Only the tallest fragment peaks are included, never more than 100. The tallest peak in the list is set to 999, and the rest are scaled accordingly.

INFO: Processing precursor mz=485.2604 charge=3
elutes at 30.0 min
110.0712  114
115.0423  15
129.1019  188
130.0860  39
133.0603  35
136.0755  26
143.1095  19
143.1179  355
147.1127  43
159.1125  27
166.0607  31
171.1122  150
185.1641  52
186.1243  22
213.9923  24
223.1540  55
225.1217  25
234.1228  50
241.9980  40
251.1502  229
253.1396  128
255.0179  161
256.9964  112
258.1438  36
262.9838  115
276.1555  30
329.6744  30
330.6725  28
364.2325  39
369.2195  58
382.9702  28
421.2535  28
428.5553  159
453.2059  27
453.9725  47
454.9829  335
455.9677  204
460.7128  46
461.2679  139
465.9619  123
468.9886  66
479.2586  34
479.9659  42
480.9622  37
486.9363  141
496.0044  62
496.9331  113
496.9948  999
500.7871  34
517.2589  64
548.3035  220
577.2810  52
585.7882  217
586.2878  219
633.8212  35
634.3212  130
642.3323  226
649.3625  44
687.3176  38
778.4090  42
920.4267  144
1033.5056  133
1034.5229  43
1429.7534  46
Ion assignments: 110.0712 (immonium H); 129.1019 (y1-H2O); 130.0860 (y1-NH3); 143.1179 (a2); 147.1127 (y1); 171.1122 (b2); 258.1438 (y2-H2O); 276.1555 (y2); 329.6744 (y6-H2O(2+)); 364.2325 (int(IHI)); 421.2535 (b4); 428.5553 (y11(3+)); 460.7128 (y8(2+)); 461.2679 (y4); 479.2586 (p-H2O(3+)); 517.2589 (y9(2+)); 548.3035 (y5); 577.2810 (y10-NH3(2+)); 585.7882 (y10(2+)); 586.2878 (y10(2+) isotope); 633.8212 (y11-NH3(2+)); 642.3323 (y11(2+)); 649.3625 (b6); 778.4090 (b7); 920.4267 (y8); 1033.5056 (y9)
Plausible peptides: {"AVIHIDEQSGKEK": "99%"}
Chemical formula: C62H104N18O22
Mass error: +1.5 ppm
Matched intensity: 43%
Bond coverage: 10 of 12
Source protein: DNA-directed RNA polymerase III subunit RPC1 (POLR3A, O14802)
Residues: 1210-1222
Stretches of unproven order: A1-V2, G10-K11

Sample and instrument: The sample originates from Homo sapiens. Protein cleavage by trypsin. The peptide ions were fragmented by HCD.